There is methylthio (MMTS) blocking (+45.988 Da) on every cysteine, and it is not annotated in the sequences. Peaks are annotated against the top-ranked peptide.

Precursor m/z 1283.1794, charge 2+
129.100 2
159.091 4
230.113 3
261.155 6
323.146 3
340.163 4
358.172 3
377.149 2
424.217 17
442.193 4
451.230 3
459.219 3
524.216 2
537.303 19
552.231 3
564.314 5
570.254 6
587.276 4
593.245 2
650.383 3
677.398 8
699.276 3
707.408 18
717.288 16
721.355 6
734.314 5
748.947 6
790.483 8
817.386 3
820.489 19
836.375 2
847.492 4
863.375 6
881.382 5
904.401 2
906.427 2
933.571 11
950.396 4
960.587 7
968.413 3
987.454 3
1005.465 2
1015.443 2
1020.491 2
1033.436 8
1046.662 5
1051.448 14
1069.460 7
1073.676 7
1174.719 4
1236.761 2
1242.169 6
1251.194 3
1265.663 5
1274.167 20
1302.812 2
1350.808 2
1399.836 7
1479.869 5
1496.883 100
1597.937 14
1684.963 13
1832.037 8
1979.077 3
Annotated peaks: 261.16 y2 +NK | 424.22 y3 +Y | 537.30 y4 +I | 650.38 y5 +I | 707.41 y6 +G | 820.49 y7 +L | 933.57 y8 +I | 1046.66 y9 +L | 1174.72 y10 +Q | 1399.84 y12 +PQ | 1496.88 y13 +P | 748.95 y13²⁺ | 1597.94 y14 +T | 1684.96 y15 +S | 1832.04 y16 +F | 1979.08 y17 +M(ox) | 230.11 b2 +QT | 358.17 b3 +Q | 459.22 b4 +T | 587.28 b5 +Q | 734.31 b6 +M(ox) | 881.38 b7 +F | 968.41 b8 +S | 1069.46 b9 +T | 1479.87 y13-NH3 | 340.16 b3-H2O | 442.19 b4-NH3 | 570.25 b5-NH3 | 717.29 b6-NH3 | 817.39 b7-CH4SO | 863.38 b7-H2O | 950.40 b8-H2O | 1005.47 b9-CH4SO | 1051.45 b9-H2O | 1274.17 precursor-H2O²⁺ | 377.15 internal TQM(ox) | 451.23 internal PPQQ | 524.22 internal TQM(ox)F | 564.31 internal PPQQL | 677.40 internal PPQQLI
Best candidate: QTQTQM(ox)FSTPPQQLILGIIYNK
Est. probability: 0.90
Not ruled out: none in contention
Modifications: oxidation on M6 | Theoretical neutral mass: 2564.3309 Da | Precursor error: +5.2 ppm | Explained intensity: 81% | Bond coverage: 18 of 21 | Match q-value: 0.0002

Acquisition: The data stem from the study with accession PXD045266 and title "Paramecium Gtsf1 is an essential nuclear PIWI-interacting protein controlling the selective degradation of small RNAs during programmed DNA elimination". The sample was sourced from Paramecium triaurelia. Sample conditions: strain: 51; material: whole cells; time: about 1.5 h before onset of autogamy; extract: anti-FLAG immunoprecipitation. For digestion, trypsin was used. Recorded on LTQ Orbitrap Elite.